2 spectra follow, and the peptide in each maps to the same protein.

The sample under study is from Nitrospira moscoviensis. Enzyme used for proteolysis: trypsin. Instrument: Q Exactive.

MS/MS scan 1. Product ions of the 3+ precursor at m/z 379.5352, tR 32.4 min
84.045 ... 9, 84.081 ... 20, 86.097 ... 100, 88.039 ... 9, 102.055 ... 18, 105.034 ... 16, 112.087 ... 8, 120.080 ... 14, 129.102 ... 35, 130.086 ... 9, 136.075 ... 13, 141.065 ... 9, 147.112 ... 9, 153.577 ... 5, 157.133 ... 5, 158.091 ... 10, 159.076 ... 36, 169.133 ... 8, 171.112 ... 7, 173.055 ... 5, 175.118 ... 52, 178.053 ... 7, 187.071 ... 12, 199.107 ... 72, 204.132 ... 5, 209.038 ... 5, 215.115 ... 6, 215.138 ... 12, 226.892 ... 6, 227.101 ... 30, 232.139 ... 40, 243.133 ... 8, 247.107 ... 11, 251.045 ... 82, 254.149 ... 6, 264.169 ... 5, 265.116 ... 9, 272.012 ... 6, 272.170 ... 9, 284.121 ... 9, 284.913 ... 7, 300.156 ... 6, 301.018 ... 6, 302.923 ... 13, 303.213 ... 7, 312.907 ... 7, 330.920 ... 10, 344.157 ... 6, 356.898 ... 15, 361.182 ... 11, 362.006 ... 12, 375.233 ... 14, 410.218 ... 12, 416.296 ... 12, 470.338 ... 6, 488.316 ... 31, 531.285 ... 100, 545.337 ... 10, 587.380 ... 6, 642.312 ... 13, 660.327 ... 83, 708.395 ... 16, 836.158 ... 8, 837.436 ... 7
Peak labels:
imm(E-18)	84.045
imm(K-17)	84.081
imm(L/I)	86.097
a1	88.039
imm(E)	102.055
imm(R-17)	112.087
imm(Y)	136.075
y1-17	158.091
a2	159.076
y1	175.118
b2	187.071
y4-18^2	264.169
b3	300.156
y2	303.213
y6-18^2	410.218
y3	416.296
y4	545.337
y5	708.395
y6	837.436
Leading candidate: DAIEYEIKR (confident, 99%)

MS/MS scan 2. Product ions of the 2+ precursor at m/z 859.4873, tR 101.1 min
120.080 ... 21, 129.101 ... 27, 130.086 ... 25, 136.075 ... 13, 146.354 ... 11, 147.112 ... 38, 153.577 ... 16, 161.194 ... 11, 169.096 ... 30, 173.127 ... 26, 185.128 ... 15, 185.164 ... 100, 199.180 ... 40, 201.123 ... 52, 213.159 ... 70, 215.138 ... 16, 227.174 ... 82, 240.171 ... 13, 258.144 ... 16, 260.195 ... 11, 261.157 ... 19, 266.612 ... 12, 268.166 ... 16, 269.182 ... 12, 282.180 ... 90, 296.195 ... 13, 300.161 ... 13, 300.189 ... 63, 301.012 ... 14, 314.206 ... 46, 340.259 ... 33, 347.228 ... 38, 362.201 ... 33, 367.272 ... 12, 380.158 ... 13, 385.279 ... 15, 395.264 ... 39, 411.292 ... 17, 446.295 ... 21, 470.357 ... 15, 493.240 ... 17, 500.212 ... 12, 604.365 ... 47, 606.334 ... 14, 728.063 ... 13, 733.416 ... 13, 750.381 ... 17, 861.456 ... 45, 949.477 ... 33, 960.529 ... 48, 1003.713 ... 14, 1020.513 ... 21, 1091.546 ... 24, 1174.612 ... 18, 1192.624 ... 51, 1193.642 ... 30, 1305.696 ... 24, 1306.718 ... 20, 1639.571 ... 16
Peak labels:
y1-18	129.101
y1-17	130.086
y1	147.112
internal SL-28	173.127
a2	185.164
internal LL-28	199.180
internal SL	201.123
b2	213.159
internal LT	215.138
internal LL	227.174
internal GTV	258.144
y2	260.195
b3-18	282.180
internal SLL-18	296.195
b3	300.189
internal SLL	314.206
y3	347.228
b4-18	395.264
y4	446.295
y6	604.365
y8	861.456
y9	960.529
y11-18	1174.612
y11	1192.624
y12	1305.696
Leading candidate: LVSLLTMVEQGTVSLK (confident, 99%)

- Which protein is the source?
  Aspartyl/glutamyl-tRNA(Asn/Gln) amidotransferase subunit B (gatB, A0A0K2GFU3).

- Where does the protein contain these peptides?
  DAIEYEIKR (224-232), LVSLLTMVEQGTVSLK (371-386).

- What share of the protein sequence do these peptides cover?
  5% (25 of 476 residues).